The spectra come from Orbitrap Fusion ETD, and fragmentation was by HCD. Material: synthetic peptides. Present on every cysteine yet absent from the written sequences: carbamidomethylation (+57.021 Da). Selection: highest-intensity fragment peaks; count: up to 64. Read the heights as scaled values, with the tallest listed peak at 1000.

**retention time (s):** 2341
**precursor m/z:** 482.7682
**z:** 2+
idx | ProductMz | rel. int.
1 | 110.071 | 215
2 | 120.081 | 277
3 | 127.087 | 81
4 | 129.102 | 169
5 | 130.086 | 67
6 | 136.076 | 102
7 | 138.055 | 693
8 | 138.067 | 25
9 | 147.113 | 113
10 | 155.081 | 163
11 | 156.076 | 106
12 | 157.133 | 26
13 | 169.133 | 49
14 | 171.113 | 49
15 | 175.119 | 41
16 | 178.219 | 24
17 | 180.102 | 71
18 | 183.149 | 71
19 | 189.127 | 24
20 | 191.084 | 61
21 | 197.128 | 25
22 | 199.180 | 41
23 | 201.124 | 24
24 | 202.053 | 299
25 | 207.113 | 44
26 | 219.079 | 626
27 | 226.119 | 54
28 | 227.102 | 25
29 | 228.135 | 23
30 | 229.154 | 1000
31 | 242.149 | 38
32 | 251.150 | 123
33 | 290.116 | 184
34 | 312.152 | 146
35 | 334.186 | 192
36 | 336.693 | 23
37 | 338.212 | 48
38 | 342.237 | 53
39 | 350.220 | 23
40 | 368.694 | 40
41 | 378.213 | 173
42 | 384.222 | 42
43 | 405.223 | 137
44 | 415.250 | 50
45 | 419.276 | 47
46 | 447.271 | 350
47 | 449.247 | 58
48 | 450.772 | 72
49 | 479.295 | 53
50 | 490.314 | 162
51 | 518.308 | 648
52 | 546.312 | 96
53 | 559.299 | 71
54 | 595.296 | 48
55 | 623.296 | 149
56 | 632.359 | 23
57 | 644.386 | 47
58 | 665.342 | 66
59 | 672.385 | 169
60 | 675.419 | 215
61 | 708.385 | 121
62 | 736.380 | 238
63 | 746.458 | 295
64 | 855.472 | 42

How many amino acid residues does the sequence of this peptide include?
A total of 9 residues.

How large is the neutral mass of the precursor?
It is 963.522 Da, since (m/z − 1.00728) × 2 gives that value.

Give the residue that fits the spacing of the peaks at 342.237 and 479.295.
Observed difference: 137.058. Matching residue: histidine (H). Residue mass: 137.059.

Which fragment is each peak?
229.154: y2
342.237: y3
479.295: y4
675.419: y6
338.212: y6^2+
746.458: y7
219.079: b2
290.116: b3
623.296: b6
312.152: b6^2+
736.380: b7
368.694: b7^2+
155.081: b2-CH4SO
226.119: b3-CH4SO
559.299: b6-CH4SO
672.385: b7-CH4SO
191.084: a2
595.296: a6
708.385: a7
450.772: precursor-CH4SO^2+
334.186: int. PVH
350.220: int. VHL
405.223: int. APVH
447.271: int. PVHL
110.071: imm H

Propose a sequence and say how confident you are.
#1 AM[+15.9949]APVHLPL [0.99]

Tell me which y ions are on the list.
y2, y3, y4, y6 and y7.

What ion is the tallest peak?
m/z 229.154 represents y2, namely the last 2 residues (PL), charge 1+.